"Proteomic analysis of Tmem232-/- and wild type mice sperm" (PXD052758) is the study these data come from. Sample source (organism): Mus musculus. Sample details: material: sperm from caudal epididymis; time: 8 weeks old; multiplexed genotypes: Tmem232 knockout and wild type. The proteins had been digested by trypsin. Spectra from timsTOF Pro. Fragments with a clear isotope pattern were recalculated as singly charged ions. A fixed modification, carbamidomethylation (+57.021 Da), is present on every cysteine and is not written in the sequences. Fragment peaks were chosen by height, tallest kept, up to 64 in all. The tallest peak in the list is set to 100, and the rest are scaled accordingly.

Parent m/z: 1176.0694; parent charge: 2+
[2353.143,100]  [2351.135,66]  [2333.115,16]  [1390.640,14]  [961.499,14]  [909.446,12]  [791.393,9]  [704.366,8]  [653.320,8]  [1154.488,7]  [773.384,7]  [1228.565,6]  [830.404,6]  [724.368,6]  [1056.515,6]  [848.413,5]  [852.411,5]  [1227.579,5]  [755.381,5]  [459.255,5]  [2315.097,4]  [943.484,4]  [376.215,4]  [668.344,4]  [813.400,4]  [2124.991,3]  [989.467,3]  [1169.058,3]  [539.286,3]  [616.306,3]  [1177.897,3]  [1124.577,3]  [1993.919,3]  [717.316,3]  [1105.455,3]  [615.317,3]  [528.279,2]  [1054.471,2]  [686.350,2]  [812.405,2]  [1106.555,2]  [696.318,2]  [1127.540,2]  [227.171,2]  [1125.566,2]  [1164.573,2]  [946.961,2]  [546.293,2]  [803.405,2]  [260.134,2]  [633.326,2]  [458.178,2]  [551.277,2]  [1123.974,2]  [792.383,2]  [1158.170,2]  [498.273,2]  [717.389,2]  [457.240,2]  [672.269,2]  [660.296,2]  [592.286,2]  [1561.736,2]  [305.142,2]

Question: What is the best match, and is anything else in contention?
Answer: ILMTSSASGIYGNFGQANYSAAK
Probability: 99%

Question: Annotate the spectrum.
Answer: b2 at 227.17, y4 at 376.22, b4 at 459.26, b5-H2O at 528.28, y5 at 539.29, b5 at 546.29, b6-H2O at 615.32, b6 at 633.33, y6 at 653.32, b7-H2O at 686.35, b7 at 704.37, y7 at 724.37, b8-H2O at 773.38, b8 at 791.39, b9-H2O at 830.40, b9 at 848.41, y8 at 852.41, y9 at 909.45, b10-H2O at 943.48, y19^2+ at 946.96, b10 at 961.50, y21-NH3^2+ at 1054.47, y10 at 1056.52, b11-H2O at 1106.56, b11 at 1124.58, y12 at 1227.58, y13 at 1390.64, y20 at 1993.92, y21 at 2124.99, prec at 2351.14